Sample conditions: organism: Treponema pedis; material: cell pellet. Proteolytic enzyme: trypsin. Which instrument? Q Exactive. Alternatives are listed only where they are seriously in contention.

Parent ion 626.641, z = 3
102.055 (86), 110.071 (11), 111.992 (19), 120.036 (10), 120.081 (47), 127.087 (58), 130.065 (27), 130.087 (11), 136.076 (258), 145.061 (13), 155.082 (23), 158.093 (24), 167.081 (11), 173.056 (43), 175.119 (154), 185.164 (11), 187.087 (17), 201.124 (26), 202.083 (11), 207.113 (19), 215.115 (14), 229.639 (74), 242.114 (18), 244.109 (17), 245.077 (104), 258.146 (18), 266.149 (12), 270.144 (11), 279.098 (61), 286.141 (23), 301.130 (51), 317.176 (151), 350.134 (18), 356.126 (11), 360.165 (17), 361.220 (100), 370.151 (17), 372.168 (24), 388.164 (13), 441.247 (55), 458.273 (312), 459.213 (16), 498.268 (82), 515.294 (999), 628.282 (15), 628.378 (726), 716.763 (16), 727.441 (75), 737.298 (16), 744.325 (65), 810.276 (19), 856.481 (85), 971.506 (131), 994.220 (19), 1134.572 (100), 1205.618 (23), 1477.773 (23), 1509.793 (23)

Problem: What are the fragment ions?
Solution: 175.119 y1 | 361.220 y3 | 458.273 y4 | 229.639 y4(2+) | 515.294 y5 | 258.146 y5(2+) | 628.378 y6 | 727.441 y7 | 856.481 y8 | 971.506 y9 | 1134.572 y10 | 1205.618 y11 | 173.056 b2 | 286.141 b3 | 744.325 b8 | 158.093 y1-NH3 | 441.247 y4-NH3 | 498.268 y5-NH3 | 145.061 a2 | 127.087 internal GP-CO | 155.082 internal GP | 201.124 internal LS | 202.083 internal SGG | 242.114 internal GPS | 244.109 internal GW | 245.077 internal DE | 279.098 internal YD | 301.130 internal GGW | 350.134 internal AYD | 372.168 internal GGWA | 388.164 internal SGGW | 102.055 immonium E | 136.076 immonium Y

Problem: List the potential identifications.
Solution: DGLSGGWAYDEVLGPSVR
Probability: 0.99

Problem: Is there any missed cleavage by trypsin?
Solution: Missed cleavages: none.